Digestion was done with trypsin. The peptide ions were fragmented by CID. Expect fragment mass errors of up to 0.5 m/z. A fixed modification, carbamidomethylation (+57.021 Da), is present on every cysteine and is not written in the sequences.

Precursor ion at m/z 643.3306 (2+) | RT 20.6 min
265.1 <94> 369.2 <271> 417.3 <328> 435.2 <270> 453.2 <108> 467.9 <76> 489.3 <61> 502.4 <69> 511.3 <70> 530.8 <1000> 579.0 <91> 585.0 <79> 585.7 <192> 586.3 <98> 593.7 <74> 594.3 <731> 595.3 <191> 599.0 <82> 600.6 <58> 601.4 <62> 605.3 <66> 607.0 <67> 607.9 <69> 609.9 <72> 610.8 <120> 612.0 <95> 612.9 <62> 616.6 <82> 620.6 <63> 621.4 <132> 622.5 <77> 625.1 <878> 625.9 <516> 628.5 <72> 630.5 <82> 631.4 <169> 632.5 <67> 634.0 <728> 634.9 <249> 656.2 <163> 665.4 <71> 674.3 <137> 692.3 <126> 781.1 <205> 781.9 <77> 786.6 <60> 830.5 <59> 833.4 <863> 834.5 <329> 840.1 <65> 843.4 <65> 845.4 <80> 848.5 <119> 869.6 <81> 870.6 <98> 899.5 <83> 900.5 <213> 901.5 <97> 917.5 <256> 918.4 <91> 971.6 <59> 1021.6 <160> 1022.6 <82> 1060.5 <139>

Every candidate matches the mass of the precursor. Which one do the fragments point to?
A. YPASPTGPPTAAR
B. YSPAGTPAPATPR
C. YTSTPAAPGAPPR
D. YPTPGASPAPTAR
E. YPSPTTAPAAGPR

C = YTSTPAAPGAPPR. The b and y ion matches total 2 for A, 2 for B, 13 for C, 2 for D and 0 for E.

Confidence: confident
Identified fragments: 265.1 -> b2, 369.2 -> y3, 417.3 -> y9^2+, 435.2 -> b4-H2O, 453.2 -> b4, 467.9 -> y10^2+, 511.3 -> y11^2+, 594.3 -> y6, 595.3 -> y6 iso1, 634.0 -> prec-H2O^2+, 665.4 -> y7, 674.3 -> b7-H2O, 692.3 -> b7, 833.4 -> y9, 834.5 -> y9 iso1, 899.5 -> b10-H2O, 917.5 -> b10, 918.4 -> b10 iso1, 1021.6 -> y11, 1022.6 -> y11 iso1